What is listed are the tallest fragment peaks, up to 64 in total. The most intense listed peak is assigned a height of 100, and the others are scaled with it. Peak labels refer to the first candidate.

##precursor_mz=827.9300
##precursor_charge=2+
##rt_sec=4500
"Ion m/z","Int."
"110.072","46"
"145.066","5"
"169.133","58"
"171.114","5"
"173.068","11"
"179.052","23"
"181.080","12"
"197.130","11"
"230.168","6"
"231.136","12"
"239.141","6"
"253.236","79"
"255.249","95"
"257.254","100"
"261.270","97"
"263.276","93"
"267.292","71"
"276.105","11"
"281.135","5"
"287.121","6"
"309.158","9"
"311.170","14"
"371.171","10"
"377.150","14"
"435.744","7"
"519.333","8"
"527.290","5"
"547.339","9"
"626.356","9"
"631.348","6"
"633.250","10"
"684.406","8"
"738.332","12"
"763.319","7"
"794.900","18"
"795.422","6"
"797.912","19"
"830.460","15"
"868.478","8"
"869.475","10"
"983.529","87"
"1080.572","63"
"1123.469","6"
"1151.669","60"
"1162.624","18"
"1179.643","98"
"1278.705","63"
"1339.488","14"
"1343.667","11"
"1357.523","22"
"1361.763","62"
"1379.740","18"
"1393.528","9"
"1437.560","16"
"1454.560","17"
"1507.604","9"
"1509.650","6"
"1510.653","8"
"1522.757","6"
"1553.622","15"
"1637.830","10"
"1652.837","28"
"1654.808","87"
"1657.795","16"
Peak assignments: {"110.072": "immonium H", "179.052": "y1", "276.105": "y2", "311.170": "int(NPV)", "377.150": "y3", "547.339": "b2", "631.348": "b9-NH3 2+", "684.406": "b3", "869.475": "b5", "983.529": "b6", "1080.572": "b7", "1162.624": "b8-NH3", "1179.643": "b8", "1278.705": "b9", "1361.763": "b10-H2O", "1379.740": "b10"}
Best hit: (tmtpro)-ELHGQNPVVTPC(cam)
Match confidence: confident, 99%
Formula: C65[13C]7H116N18[15N]2O22S; Bonds covered: 9 of 11; Precursor neutral mass: 1653.845 Da; Order not fixed by the main ion series: E1-L2, G4-Q5

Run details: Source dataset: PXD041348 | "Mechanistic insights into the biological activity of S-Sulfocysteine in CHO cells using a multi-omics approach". The sample originates from Cricetulus griseus. Conditions of this sample: run type: fraction series; strain: CHO-K1 GS; material: cells; extract: tryptic peptides, high pH reversed-phase fraction; fraction: fraction 2. Protease: trypsin. Instrument = timsTOF Pro.